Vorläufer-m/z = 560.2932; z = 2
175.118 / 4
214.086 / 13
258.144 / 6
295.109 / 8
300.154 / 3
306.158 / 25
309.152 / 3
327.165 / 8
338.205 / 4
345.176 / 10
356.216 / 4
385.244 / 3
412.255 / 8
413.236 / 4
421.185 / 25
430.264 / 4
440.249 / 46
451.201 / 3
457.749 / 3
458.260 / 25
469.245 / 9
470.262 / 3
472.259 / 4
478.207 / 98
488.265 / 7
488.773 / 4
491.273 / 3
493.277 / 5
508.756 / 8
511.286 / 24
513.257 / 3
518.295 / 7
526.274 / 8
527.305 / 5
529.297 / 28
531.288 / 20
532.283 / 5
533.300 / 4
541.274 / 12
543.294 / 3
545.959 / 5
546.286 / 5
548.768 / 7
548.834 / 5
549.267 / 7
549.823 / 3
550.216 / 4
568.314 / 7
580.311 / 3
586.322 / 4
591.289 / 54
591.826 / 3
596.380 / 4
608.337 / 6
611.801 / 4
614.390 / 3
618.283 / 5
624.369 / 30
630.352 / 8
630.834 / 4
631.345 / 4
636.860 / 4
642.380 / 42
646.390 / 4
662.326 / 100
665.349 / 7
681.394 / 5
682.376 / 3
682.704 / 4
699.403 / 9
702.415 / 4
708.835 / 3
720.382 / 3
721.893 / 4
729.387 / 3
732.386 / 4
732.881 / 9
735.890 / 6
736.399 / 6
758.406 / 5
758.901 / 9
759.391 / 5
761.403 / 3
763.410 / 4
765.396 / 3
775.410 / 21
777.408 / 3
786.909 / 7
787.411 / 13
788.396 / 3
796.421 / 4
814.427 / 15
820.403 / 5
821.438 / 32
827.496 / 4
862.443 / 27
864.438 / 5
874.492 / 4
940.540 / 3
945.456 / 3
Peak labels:
y1 +R	175.118
y2 +M	306.158
y3 +D	421.185
y4 +G	478.207
y5 +I	591.289
y6 +A	662.326
y7 +I	775.410
y8 +S	862.443
y9 2+ +L	488.265
b3 +SGL	258.144
b4 +S	345.176
b5 +I	458.260
b6 +A	529.297
b7 +I	642.380
b8 +G	699.403
b9 +D	814.427
b4-H2O	327.165
b5-H2O	440.249
b6-H2O	511.286
b7-H2O	624.369
b8-H2O	681.394
b9-H2O	796.421
a5	430.264
int(LSIA)	385.244
Peptide: SGLSIAIGDMR
Assignment confidence: tentative, 50%
Not ruled out: SGISIAIGDMR - tentative, 50%
These differ only by I and L, which have the same mass.
Precursor neutral mass: 1118.572 Da

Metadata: Cleaved with trypsin. MS/MS on LTQ Orbitrap Velos, fragmentation by CID.